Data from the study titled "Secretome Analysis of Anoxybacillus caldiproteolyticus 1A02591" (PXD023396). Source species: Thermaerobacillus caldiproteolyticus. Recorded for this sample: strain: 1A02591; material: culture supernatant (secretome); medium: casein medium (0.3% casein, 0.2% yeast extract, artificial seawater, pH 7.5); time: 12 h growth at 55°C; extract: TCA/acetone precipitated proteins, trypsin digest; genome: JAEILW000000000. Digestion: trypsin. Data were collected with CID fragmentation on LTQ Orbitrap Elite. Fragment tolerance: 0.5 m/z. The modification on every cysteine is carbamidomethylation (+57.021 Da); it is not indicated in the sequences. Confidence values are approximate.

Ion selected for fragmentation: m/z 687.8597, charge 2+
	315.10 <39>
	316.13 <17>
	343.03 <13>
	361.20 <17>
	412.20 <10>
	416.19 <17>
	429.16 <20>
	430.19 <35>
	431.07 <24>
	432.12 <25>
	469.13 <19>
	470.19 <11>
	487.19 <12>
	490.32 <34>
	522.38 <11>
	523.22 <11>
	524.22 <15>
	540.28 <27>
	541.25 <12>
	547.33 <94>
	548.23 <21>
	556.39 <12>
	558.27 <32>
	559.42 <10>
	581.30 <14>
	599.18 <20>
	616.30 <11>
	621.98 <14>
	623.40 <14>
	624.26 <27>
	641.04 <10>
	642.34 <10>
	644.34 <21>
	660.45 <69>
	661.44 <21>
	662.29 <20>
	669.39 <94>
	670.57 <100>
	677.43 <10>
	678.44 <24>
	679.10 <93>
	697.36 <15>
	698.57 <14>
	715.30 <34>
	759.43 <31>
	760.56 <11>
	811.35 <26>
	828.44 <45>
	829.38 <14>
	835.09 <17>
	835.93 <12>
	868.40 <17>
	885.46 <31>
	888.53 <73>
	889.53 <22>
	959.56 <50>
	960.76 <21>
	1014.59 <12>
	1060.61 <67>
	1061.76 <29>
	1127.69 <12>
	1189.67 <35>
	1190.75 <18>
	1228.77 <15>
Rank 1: NAETAEVIGELTK
Certainty: confident, 99%
Formula: C58H99N15O23 | Error: +0.7 ppm | Explained intensity: 60% | Backbone bonds with an ion: 11 of 12 | Residues whose order the peaks leave open: N1-A2
Ions assigned: 315.10 = b3; 361.20 = y3; 416.19 = b4; 469.13 = b5-H2O; 487.19 = b5; 490.32 = y4; 547.33 = y5; 548.23 = y5 iso1; 599.18 = b6-NH3; 616.30 = b6; 660.45 = y6; 661.44 = y6 iso1; 679.10 = parent-H2O^2+; 697.36 = b7-H2O; 715.30 = b7; 759.43 = y7; 760.56 = y7 iso1; 811.35 = b8-NH3; 828.44 = b8; 829.38 = b8 iso1; 868.40 = b9-NH3; 885.46 = b9; 888.53 = y8; 889.53 = y8 iso1; 959.56 = y9; 960.76 = y9 iso1; 1014.59 = b10; 1060.61 = y10; 1061.76 = y10 iso1; 1127.69 = b11; 1189.67 = y11; 1190.75 = y11 iso1; 1228.77 = b12